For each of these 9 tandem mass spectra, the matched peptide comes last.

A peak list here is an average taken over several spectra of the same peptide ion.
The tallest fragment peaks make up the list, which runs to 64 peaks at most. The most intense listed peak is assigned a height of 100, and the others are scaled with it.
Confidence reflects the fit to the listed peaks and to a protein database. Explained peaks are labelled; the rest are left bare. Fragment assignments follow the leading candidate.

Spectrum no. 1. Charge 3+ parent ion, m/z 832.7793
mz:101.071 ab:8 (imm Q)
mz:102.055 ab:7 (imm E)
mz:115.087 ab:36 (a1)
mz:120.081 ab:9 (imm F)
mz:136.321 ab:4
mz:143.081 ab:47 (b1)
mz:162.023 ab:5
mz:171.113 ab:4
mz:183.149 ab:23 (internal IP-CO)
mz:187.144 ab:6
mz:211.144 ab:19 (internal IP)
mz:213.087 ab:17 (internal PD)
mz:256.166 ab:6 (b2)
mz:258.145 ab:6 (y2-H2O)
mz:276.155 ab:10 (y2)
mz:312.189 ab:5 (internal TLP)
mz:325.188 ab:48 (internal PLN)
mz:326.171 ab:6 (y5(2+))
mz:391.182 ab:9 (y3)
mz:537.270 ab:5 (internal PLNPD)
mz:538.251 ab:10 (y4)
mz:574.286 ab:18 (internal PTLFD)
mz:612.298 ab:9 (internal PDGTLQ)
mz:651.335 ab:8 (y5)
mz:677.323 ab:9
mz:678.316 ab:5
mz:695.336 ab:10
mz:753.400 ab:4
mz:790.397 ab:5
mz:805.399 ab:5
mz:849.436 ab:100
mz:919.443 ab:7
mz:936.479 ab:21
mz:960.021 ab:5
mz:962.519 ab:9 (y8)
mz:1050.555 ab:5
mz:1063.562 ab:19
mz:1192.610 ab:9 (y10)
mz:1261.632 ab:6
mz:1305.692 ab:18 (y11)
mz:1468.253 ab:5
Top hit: (carb)-VIPLNPDGTLQLETLPTLFDEK [99%]
Formula: C113H182N26O37

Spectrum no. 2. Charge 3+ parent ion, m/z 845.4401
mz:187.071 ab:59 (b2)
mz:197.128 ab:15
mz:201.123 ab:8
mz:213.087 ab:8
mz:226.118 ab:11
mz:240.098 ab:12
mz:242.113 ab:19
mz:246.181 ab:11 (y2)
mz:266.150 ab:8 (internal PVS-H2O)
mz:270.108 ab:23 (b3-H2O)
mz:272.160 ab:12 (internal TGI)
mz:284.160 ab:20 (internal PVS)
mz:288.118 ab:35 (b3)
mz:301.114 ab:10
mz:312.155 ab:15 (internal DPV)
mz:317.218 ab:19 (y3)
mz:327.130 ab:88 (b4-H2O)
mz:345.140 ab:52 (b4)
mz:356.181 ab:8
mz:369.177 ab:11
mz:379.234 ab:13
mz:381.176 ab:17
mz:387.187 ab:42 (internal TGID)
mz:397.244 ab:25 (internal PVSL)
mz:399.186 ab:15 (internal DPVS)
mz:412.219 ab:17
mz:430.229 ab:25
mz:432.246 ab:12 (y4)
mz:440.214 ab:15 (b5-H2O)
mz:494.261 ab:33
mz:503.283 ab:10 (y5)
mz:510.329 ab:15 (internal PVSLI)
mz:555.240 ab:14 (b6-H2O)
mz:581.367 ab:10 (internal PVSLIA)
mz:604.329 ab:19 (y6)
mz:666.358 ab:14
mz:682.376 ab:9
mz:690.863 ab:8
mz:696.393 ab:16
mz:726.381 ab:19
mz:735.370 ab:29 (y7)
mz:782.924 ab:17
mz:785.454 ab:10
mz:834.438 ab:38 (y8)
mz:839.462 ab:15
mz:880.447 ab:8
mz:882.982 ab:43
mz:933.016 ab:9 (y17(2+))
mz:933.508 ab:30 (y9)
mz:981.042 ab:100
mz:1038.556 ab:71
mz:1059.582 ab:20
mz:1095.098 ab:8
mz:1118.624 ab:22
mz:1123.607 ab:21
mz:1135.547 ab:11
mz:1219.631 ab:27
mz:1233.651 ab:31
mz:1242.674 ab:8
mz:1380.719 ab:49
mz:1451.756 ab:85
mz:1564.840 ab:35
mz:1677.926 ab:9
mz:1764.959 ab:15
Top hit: DATGIDPVSLIAFDK(cm)VVMTADAVK [99%]
Formula: C112H184N26O38S

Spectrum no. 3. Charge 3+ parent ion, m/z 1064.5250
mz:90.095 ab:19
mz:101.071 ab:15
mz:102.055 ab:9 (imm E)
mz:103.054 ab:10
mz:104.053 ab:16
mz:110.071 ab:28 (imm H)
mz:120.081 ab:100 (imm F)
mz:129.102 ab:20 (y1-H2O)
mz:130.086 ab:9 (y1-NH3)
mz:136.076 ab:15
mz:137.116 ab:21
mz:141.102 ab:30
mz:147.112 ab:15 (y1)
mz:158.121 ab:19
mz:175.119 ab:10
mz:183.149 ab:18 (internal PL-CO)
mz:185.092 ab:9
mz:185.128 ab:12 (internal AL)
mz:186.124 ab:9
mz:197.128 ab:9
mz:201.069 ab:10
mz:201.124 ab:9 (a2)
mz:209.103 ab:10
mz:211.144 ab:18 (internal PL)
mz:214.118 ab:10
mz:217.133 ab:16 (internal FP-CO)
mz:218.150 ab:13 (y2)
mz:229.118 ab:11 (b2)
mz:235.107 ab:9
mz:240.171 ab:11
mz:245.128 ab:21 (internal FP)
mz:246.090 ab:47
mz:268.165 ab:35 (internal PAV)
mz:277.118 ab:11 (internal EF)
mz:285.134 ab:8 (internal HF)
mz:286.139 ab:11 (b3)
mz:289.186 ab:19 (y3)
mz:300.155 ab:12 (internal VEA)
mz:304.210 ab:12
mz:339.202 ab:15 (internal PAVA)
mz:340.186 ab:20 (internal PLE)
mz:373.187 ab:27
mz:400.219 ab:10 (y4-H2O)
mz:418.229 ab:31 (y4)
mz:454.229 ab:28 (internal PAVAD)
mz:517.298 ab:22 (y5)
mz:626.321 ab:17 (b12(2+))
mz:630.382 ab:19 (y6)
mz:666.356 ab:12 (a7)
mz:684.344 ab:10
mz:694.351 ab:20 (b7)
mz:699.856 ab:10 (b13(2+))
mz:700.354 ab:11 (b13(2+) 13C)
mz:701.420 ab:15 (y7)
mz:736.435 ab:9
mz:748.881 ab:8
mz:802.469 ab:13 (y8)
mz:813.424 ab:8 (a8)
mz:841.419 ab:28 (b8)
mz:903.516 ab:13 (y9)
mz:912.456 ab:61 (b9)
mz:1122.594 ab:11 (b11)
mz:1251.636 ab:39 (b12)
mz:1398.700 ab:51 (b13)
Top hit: LDGASLHFAPLEFPAVADF(deam)EC(cam)TTALVEAAK [99%]
Formula: C145H219N33O46S

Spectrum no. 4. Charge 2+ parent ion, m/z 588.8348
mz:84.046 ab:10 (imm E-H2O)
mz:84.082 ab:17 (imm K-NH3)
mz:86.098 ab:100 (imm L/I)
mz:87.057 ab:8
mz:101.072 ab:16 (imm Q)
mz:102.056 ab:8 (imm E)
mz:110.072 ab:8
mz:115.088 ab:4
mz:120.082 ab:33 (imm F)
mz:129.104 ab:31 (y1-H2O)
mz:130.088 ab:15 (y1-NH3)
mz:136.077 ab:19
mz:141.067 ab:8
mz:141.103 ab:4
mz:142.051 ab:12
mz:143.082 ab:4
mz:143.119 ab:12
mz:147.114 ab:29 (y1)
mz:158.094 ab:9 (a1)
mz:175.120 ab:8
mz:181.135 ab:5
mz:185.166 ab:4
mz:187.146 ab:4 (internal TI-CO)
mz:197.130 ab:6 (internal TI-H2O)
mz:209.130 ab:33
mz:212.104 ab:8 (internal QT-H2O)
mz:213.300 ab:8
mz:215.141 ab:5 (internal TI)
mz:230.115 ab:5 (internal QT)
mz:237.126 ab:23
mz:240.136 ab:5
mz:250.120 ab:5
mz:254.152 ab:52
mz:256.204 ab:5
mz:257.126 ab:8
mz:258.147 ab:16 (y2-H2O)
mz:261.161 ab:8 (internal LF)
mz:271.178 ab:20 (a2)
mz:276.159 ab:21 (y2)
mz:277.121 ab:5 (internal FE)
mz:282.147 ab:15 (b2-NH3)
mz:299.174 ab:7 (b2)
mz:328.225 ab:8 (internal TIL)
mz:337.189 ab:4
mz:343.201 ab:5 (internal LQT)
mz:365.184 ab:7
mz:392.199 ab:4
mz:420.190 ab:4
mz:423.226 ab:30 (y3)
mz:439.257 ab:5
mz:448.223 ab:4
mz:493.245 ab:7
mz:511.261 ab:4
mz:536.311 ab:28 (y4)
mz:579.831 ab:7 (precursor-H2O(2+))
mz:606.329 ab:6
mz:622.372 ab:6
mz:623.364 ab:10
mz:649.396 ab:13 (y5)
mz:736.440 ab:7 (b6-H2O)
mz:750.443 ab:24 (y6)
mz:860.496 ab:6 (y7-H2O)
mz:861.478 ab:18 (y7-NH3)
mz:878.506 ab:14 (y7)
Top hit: (cam)-QLQTILFEK [99%]
Formula: C54H89N13O16

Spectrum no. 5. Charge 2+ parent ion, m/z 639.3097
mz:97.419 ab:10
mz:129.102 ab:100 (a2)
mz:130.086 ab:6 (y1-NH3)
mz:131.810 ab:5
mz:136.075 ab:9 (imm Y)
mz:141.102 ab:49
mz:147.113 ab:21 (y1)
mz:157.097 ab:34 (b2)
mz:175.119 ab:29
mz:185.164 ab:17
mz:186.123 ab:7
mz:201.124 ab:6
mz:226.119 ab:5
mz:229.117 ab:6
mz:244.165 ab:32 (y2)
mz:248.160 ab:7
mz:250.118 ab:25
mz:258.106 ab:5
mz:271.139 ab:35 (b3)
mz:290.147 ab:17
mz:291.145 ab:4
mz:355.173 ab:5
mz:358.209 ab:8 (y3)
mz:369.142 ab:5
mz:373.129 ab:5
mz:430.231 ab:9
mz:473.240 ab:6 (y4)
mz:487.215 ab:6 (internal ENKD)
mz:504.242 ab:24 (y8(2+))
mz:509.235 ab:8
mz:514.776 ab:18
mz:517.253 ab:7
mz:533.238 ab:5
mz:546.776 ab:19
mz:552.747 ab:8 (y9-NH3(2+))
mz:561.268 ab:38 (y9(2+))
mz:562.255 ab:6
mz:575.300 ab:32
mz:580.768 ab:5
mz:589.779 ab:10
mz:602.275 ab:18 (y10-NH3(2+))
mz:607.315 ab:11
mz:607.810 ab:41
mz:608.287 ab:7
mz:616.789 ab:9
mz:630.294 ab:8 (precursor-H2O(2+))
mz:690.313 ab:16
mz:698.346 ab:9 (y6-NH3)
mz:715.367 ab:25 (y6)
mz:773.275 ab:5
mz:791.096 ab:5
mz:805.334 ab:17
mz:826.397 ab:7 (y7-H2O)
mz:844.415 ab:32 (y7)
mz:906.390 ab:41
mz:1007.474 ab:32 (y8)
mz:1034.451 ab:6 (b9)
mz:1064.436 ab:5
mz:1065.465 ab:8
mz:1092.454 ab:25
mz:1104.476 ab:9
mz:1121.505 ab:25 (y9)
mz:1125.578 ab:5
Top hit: GVNYENKDNPK [99%]
Formula: C54H84N16O20

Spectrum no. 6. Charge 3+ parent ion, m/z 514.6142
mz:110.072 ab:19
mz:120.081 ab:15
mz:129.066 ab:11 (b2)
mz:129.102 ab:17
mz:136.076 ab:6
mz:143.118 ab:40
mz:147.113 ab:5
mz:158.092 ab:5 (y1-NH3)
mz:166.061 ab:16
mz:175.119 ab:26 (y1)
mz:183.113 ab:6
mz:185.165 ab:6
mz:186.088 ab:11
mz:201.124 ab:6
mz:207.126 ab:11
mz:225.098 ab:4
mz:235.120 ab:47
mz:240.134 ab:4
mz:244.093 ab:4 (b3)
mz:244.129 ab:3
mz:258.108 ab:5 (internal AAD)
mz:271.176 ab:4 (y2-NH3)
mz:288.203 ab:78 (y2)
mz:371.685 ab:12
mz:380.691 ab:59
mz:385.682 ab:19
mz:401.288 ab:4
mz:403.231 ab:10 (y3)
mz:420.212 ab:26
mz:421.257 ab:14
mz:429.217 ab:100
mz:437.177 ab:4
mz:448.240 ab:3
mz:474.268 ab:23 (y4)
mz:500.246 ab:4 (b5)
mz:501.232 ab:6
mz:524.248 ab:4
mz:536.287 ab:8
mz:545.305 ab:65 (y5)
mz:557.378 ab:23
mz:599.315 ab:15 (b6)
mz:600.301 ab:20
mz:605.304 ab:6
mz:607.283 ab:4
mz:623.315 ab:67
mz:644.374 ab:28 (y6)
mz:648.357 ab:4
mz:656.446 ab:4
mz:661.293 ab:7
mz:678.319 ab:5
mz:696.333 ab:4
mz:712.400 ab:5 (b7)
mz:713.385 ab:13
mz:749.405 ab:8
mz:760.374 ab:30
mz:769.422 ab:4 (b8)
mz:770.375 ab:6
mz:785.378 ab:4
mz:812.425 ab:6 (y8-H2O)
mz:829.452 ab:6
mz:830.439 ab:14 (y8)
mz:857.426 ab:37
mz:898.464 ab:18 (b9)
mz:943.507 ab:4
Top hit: GADKQVIGQ(deam)VAADLR [85%]; else GADKQ(deam)VIGQVAADLR [10%]
Formula: C65H112N20O23

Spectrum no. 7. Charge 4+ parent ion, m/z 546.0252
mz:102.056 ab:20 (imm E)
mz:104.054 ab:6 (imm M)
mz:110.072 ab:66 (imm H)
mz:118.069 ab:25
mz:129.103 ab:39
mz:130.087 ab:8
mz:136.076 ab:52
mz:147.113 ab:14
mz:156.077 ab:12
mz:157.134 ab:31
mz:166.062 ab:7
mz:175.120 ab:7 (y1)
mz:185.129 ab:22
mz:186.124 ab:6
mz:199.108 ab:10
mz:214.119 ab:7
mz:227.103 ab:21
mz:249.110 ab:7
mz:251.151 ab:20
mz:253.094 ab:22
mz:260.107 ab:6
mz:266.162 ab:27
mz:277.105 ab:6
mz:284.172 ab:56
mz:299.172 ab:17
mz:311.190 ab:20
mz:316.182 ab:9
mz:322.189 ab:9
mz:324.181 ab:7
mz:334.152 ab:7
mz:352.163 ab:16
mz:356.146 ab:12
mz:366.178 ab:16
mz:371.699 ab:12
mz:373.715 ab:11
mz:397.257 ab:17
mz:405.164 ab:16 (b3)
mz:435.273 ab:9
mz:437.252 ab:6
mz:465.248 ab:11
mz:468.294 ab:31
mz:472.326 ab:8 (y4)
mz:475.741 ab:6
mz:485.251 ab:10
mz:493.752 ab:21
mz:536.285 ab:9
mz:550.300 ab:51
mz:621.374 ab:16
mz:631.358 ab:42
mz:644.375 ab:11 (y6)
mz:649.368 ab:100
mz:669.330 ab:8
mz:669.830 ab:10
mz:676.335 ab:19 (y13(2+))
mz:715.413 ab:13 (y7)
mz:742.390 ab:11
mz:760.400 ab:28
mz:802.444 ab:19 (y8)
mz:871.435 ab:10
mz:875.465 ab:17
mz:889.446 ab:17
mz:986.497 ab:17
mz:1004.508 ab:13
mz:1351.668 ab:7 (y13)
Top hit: MMQ(me)PSIKPADEHSAGDIIAR [90%]
Formula: C92H153N27O30S2

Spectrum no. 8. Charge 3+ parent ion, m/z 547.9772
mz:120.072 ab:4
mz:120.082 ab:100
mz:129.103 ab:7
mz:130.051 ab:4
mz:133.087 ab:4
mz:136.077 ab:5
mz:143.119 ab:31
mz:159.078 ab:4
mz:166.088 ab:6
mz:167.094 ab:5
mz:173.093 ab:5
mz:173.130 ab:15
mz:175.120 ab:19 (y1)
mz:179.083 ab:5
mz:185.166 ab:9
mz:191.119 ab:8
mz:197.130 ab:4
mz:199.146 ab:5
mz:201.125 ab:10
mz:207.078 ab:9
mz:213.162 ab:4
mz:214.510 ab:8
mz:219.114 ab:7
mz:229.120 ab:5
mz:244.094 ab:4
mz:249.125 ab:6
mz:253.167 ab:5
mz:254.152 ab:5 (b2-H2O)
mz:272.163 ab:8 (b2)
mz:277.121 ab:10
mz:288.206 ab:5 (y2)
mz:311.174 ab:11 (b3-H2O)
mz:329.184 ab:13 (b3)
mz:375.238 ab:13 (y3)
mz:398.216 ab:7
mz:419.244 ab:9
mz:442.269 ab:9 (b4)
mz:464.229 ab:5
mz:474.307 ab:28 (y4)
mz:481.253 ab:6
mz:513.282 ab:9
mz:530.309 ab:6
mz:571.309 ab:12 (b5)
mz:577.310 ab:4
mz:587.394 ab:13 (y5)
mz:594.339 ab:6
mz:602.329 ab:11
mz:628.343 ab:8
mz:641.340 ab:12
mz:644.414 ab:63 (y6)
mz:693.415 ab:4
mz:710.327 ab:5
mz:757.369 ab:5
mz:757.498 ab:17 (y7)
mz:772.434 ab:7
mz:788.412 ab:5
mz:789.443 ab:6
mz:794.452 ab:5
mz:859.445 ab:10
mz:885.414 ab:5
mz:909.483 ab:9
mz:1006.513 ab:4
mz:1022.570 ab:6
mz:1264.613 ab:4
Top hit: LT(cam)GLEGEQLGIVSLR [99%]
Formula: C71H124N20O24

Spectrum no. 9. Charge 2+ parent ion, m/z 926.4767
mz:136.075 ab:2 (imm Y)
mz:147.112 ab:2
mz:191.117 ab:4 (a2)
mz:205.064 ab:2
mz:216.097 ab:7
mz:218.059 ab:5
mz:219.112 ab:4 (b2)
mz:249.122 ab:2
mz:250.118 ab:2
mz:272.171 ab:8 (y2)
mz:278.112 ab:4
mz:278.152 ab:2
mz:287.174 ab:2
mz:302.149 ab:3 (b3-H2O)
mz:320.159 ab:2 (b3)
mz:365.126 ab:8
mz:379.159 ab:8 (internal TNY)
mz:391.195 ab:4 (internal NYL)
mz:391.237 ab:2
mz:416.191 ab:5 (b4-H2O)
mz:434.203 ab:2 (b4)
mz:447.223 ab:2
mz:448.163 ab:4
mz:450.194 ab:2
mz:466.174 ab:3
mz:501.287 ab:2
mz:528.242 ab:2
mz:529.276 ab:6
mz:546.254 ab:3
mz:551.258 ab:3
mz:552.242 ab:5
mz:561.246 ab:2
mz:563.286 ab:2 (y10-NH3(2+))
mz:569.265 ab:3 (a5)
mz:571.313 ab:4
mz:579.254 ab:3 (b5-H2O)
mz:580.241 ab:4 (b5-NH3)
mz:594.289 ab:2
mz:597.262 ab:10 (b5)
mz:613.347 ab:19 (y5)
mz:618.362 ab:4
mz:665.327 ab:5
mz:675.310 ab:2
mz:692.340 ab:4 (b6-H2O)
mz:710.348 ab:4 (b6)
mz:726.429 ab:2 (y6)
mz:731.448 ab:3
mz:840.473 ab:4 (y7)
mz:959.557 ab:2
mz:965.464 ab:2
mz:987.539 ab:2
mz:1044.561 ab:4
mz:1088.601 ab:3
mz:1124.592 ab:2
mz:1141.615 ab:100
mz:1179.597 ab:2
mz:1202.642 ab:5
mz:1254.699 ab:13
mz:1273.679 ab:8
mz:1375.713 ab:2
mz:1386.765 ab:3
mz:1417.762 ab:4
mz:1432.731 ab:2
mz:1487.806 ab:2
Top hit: AFTNYLPGF(deam)NIPMLPR [99%]
Formula: C88H130N20O22S

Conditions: Species of origin: Escherichia coli. Dissociation method: HCD.